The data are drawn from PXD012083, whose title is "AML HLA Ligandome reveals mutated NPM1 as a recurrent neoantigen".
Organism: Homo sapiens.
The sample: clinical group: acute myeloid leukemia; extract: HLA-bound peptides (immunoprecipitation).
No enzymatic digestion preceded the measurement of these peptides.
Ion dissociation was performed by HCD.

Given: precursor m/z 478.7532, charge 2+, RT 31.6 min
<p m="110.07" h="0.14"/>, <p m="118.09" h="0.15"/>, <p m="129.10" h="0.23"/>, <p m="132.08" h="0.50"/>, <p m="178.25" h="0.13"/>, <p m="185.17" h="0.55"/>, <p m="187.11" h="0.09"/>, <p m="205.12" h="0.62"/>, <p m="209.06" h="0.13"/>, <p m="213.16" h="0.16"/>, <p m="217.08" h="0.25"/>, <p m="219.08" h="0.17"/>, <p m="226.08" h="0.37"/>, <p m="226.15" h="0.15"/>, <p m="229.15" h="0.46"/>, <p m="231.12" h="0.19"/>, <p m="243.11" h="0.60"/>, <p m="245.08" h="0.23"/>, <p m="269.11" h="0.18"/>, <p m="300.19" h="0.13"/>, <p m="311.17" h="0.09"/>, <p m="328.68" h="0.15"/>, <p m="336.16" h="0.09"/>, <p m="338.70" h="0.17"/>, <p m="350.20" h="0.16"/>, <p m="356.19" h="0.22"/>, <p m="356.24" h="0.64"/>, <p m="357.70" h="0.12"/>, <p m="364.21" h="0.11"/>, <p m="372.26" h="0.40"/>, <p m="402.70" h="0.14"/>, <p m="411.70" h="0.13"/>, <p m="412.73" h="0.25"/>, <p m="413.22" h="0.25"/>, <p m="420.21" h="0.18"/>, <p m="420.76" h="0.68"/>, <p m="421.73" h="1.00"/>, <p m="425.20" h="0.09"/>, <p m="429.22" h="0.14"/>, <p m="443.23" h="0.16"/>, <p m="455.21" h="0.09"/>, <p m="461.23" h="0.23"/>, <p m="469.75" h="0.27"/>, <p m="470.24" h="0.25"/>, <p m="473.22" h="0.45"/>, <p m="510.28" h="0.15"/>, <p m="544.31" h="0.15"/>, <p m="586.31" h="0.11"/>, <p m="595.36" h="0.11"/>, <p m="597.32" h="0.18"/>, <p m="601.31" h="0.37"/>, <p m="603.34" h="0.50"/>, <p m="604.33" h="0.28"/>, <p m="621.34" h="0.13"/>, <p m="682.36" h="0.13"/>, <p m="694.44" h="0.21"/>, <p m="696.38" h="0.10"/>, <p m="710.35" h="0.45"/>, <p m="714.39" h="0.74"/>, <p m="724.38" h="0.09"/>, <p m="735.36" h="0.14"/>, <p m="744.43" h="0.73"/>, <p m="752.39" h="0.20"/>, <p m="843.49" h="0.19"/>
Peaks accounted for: imm H 110.07, y1 118.09, y2-H2O 187.11, y2 205.12, MS internal 219.08, b2-NH3 226.08, b2 243.11, HM internal 269.11, b5++ 311.17, y3 336.16, b3 356.19, y6++ 357.70, b7-NH3++ 411.70, y7-H2O++ 412.73, y7-NH3++ 413.22, b7++ 420.21, y7++ 421.73, y4-H2O 455.21, precursor-H2O++ 469.75, precursor-NH3++ 470.24, y4 473.22, LKHM internal 510.28, y5 601.31, b5-H2O 603.34, b5-NH3 604.33, b5 621.34, y6-H2O 696.38, y6 714.39, b6-NH3 735.36, b6 752.39
Proposed sequence: NQLKHMSV
Estimated confidence: 99%
Other possibilities: none in contention
Mods: none; Theoretical neutral mass: 955.4909 Da; Precursor mass error: +1.0 ppm; Explained intensity: 49%; Backbone bonds with an ion: 7 of 7; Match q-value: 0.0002; Protein: Replication protein A 32 kDa subunit (RPA2, P15927); Order taken from the database: none